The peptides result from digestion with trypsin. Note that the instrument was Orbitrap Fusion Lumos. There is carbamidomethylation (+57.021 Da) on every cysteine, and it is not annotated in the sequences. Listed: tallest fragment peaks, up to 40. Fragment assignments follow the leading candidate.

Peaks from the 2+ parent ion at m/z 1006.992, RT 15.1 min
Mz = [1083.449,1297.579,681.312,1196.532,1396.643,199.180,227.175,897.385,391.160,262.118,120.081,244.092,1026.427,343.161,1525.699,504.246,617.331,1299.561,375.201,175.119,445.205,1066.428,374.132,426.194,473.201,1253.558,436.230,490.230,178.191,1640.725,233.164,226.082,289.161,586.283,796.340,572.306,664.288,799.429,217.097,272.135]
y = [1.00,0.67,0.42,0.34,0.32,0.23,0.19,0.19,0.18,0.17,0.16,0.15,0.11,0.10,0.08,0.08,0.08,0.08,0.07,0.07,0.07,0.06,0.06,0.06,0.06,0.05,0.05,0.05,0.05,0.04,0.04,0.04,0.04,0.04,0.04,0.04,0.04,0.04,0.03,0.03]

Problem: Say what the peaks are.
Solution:
y1 +R	175.119
y2 +N	289.161
y3 +F	436.230
y5 +NM	681.312
y6 +D	796.340
y7 +T	897.385
y8 +E	1026.427
y9 +G	1083.449
y10 +I	1196.532
y11 +T	1297.579
y12 +V	1396.643
y13 +E	1525.699
b2 +IL	227.175
b5 +FNE	617.331
y2-17	272.135
y5-17	664.288
y9-17	1066.428
b7-18	799.429
a2	199.180
int. NE-18	226.082
int. NE	244.092
int. FN	262.118
int. NEV	343.161
int. LFN	375.201
int. FNE	391.160
int. FNEV	490.230
int. LFNE	504.246
immonium F	120.081

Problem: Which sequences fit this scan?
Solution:
1. ILFNEVTIGETDNMFNR	very strong, 99%

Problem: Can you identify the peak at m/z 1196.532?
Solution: The peak at m/z 1196.532 belongs to y10, i.e. the last 10 residues (IGETDNMFNR), charge 1+.

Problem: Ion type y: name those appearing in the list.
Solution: y1, y2, y3, y5, y6, y7, y8, y9, y10, y11, y12 and y13.